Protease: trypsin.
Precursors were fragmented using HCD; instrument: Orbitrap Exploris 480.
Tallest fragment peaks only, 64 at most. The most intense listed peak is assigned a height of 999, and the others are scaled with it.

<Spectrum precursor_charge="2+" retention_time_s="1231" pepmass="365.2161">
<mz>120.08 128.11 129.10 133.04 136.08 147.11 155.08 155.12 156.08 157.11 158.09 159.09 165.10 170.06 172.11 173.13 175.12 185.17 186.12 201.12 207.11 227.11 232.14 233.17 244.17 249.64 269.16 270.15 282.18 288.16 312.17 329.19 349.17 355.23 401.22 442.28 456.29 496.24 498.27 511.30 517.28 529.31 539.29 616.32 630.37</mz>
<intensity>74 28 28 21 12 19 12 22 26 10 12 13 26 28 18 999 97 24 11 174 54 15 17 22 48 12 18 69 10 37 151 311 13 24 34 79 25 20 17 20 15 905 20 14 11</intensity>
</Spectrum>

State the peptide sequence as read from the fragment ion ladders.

A neutral mass of 728.418 Da follows from the precursor at m/z 365.2161 with charge 2+.

Starting from water plus a proton (19.018), the y series reads from the C-terminus:
y1 175.12: +156.10 = R
y2 232.14: +57.02 = G
y3 329.19: +97.05 = P
y4 442.28: +113.09 = L/I
y5 529.31: +87.03 = S
What remains between the final y ion and the whole peptide (MH+)? 200.11 = possibly L/I + S, or T + V

b series, reading in from the N-terminus, initial value a proton (1.007):
b2 201.12: +200.11 = possibly L/I + S, or T + V
b3 288.16: +87.04 = S

Together the steps give {200.11}SLPGR, with each open stretch written as its mass. Leu and Ile weigh the same, so both are written L.

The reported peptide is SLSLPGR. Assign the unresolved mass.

200.11 Da is SL, whose residues add up to 200.116.
Its calculated mass is 728.418 Da, and the precursor gives 728.418.

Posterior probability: 99%
Fragment assignments:
m/z 155.08: internal-PG
m/z 157.11: y1-18
m/z 158.09: y1-17
m/z 173.13: a2
m/z 175.12: y1
m/z 201.12: b2
m/z 232.14: y2
m/z 270.15: b3-18
m/z 288.16: b3
m/z 312.17: y3-17
m/z 329.19: y3
m/z 442.28: y4
m/z 511.30: y5-18
m/z 529.31: y5